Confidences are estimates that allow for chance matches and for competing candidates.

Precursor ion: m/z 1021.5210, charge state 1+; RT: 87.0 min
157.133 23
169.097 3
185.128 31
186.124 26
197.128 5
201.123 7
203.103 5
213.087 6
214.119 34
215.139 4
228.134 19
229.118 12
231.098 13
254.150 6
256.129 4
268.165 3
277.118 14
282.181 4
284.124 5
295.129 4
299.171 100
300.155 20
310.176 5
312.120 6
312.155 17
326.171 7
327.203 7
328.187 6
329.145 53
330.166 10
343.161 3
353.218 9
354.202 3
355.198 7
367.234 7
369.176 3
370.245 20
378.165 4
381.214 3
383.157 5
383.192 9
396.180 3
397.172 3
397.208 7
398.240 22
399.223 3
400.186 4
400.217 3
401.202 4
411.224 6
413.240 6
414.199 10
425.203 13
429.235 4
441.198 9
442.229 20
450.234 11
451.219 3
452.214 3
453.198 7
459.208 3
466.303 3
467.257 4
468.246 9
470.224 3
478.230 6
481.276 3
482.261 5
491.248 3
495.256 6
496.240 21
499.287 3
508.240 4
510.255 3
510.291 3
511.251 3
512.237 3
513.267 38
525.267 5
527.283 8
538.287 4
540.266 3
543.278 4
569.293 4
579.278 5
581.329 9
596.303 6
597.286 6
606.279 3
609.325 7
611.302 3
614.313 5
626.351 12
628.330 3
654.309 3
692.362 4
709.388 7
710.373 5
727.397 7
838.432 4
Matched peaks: a2 157.133; b2 185.128; y2-H2O 277.118; y2 295.129; b3 299.171; int DLT-H2O 312.155; int LNV 327.203; int VDL 328.187; int NVD 329.145; int DLT 330.166; a4 370.245; y3-H2O 378.165; b4-NH3 381.214; y3 396.180; b4 398.240; int VDLT 429.235; int LNVD 442.229; int DLTE 459.208; y4-H2O 491.248; b5-H2O 495.256; b5-NH3 496.240; b5 513.267; y5-H2O 606.279; b6-NH3 609.325; b6 626.351; b7-H2O 709.388; b7-NH3 710.373; b7 727.397; b8-H2O 838.432
Peptide candidates:
#1 ALNVDLTEF, 99%
Modified residues: none | Chemical formula: C46H72N10O16 | Monoisotopic mass: 1020.5128 Da | Explained intensity: 50% | Bonds covered: 6 of 8 | Precursor neutral mass: 1020.514 Da

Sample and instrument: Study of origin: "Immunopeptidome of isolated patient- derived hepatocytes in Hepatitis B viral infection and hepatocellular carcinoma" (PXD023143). The material is from Homo sapiens. The sample: extract: HLA-I bound peptides (immunoprecipitation). The experiment did not involve protease digestion of the sample. Instrument: Orbitrap Fusion Lumos (fragmentation by HCD).